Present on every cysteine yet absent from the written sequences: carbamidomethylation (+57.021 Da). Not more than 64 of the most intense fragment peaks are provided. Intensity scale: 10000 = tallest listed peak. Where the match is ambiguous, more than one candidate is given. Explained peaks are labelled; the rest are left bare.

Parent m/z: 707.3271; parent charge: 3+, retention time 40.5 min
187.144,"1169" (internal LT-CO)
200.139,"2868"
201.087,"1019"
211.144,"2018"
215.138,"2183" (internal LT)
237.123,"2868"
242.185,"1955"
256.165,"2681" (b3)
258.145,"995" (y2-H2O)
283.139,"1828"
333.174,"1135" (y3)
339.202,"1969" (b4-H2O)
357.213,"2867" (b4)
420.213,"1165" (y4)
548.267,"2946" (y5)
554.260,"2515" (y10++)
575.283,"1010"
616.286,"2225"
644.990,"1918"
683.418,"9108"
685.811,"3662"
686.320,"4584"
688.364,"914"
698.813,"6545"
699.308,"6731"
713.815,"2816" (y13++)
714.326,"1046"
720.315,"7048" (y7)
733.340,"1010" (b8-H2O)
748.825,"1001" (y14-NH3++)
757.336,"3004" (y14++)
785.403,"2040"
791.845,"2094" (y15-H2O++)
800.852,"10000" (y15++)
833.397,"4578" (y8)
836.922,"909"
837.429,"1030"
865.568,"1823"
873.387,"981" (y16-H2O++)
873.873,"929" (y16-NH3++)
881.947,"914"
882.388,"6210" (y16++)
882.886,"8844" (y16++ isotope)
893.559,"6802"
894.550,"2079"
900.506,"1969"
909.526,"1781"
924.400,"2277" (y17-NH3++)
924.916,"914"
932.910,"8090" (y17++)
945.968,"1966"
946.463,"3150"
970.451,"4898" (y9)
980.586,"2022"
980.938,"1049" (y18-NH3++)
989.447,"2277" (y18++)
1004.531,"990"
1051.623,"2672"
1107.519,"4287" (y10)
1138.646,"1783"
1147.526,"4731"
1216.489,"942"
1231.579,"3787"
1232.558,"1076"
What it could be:
1. AALTYSSGFDHHLGDQSGEK (99%)
Theoretical neutral mass: 2118.9607 Da; Source protein: Zinc finger protein 445 (ZNF445, P59923); Location: 576-595

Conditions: The origin of the sample is Homo sapiens. Conditions of this sample: strain: U2OS; treatment: hydroxyurea; time: 24 h; extract: His10-SUMO-2 conjugate purification (denaturing). Digestion enzyme: trypsin. The spectra were recorded with HCD fragmentation.